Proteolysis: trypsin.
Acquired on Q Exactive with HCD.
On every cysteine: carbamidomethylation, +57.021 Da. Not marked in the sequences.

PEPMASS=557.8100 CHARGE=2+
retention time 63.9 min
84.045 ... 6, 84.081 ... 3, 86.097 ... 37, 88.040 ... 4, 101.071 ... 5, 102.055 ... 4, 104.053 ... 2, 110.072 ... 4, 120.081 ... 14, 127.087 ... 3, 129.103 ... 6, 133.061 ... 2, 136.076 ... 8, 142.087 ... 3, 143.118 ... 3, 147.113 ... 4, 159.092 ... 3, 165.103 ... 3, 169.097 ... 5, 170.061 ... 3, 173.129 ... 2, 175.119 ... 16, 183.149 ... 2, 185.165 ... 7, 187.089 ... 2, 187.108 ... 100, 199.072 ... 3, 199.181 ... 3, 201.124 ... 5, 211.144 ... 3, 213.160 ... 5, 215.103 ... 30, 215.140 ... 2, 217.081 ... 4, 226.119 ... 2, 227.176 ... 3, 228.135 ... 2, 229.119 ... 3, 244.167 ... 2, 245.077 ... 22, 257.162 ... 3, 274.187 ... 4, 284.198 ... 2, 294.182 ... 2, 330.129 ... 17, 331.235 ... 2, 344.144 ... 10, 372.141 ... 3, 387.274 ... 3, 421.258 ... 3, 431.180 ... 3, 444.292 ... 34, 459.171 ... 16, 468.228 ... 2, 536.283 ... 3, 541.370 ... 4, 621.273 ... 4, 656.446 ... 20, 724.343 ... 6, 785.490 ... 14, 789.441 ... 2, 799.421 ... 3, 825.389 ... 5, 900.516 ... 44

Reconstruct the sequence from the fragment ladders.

A neutral mass of 1113.605 Da follows from the precursor at m/z 557.8100 with charge 2+.

y ions in order from the C-terminus, measured from water plus a proton (19.018):
y1 175.119: +156.101 = R
y2 274.187: +99.068 = V
y3 387.274: +113.087 = L/I
y4 444.292: +57.018 = G
y6 656.446: +212.154 = tentatively L/I + V, order unknown
y7 785.490: +129.044 = E
y8 900.516: +115.026 = D
From the last y ion to the whole peptide (MH+): 214.10 = tentatively D + V, order unknown

We read the b series from the N-terminus, starting from a proton (1.007):
b2 215.103: +214.096 = tentatively D + V, order unknown
b3 330.129: +115.026 = D
b4 459.171: +129.042 = E

Partial sequence: [gap 214.096]DE[gap 212.154]GLVR. L stands for leucine or isoleucine, which have the same mass.

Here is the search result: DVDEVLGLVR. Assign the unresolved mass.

DV weighs 214.095, for the gap of 214.096.
VL weighs 212.152, for the gap of 212.154.
Calculated mass 1113.603 Da; observed 1113.605 Da.

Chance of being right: 99%
Assigned peaks: 175.119 y1 | 274.187 y2 | 387.274 y3 | 444.292 y4 | 656.446 y6 | 785.490 y7 | 900.516 y8 | 215.103 b2 | 330.129 b3 | 459.171 b4 | 257.162 y2-NH3 | 88.040 a1 | 187.108 a2 | 431.180 a4 | 185.165 int(VL-CO) | 201.124 int(EV-CO) | 213.160 int(VL) | 217.081 int(DE-CO) | 229.119 int(EV) | 245.077 int(DE) | 284.198 int(LGL) | 344.144 int(VDE) | 84.045 E-H2O immonium | 86.097 L/I immonium | 102.055 E immonium
Likely interfering peptide: FCELAVQTGMDVFR, 3+, precursor 558.27. Ions: 421.258 y3 | 536.283 y4 | 621.273 b5 | 724.343 y6 | 825.389 y7